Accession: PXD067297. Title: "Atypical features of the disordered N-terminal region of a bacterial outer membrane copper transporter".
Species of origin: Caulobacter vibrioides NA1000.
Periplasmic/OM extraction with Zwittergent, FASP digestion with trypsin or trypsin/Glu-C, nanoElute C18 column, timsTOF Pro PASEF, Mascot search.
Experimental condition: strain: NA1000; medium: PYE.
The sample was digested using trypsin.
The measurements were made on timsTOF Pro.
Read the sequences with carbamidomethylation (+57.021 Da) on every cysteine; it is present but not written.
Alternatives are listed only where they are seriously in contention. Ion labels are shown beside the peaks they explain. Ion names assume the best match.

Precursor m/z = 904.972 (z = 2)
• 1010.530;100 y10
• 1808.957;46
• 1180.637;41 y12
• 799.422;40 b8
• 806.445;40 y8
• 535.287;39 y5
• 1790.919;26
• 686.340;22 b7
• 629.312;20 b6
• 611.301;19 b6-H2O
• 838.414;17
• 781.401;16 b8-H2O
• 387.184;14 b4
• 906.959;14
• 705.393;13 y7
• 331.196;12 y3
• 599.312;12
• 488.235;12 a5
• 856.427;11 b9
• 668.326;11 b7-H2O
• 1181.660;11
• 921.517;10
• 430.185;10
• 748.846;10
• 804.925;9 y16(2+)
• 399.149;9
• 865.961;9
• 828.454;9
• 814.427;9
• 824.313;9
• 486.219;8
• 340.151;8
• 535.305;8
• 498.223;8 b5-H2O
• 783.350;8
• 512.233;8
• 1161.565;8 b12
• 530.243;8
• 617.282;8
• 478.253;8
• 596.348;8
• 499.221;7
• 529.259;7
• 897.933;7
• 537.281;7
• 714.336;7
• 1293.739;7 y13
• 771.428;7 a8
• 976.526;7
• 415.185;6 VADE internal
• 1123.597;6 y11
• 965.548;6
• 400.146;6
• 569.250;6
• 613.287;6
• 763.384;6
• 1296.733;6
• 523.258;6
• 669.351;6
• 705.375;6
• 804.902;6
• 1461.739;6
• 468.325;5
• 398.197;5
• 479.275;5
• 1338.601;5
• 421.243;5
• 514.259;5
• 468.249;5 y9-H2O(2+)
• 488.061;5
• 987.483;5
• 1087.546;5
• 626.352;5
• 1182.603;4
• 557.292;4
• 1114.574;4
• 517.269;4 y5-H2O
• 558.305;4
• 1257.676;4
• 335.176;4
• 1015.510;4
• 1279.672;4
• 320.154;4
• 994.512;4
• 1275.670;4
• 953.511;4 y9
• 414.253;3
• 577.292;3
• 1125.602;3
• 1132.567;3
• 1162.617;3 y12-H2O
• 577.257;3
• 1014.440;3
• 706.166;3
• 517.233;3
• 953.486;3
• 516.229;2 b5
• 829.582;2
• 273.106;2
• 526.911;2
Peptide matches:
1. TVADELGLGFTGLGFSPK | 99%
Modifications: none
Elemental formula: C83H129N19O26
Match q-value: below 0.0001
Protein match: Glutamate--cysteine ligase (CCNA_03527, A0A0H3CDJ0)
Position in protein: 123-140
Organism: Caulobacter vibrioides
Neutral mass: 1807.929 Da